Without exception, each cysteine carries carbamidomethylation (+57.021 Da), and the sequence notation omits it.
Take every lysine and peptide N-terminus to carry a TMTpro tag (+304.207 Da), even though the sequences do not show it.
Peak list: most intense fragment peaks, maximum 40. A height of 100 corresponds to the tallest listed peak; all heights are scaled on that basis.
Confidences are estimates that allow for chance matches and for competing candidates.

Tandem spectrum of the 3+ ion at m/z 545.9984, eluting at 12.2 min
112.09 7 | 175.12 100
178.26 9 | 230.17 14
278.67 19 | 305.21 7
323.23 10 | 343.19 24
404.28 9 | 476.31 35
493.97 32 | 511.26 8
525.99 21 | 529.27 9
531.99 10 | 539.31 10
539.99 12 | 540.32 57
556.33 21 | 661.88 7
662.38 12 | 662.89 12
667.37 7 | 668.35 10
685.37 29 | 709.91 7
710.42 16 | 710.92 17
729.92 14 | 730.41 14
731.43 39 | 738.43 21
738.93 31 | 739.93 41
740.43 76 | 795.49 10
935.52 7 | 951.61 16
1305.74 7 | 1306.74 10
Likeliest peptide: VKDEPQRR [99%]
Molecular formula: C58[13C]14H124N18[15N]4O20
Mass error: +1.2 ppm
Species: Mus musculus
Observed mass: 1634.973 Da
Assigned peaks:
- 112.09: imm. R-NH3
- 175.12: y1
- 278.67: y4^2+
- 305.21: cleaved tag
- 343.19: y5^2+
- 404.28: b1
- 476.31: b3^2+
- 511.26: internal EPQR
- 539.31: y4-NH3
- 539.99: precursor-H2O^3+
- 540.32: precursor-NH3^3+
- 556.33: y4
- 667.37: y5-H2O
- 668.35: y5-NH3
- 685.37: y5
- 731.43: b7^2+
- 951.61: b3

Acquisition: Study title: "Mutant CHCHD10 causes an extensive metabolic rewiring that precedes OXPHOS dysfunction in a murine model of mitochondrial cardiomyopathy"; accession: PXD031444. The sample was obtained from Mus musculus. The sample: material: heart. Protease for the digest: trypsin. MS2 spectra: HCD, acquired on Orbitrap Fusion Lumos.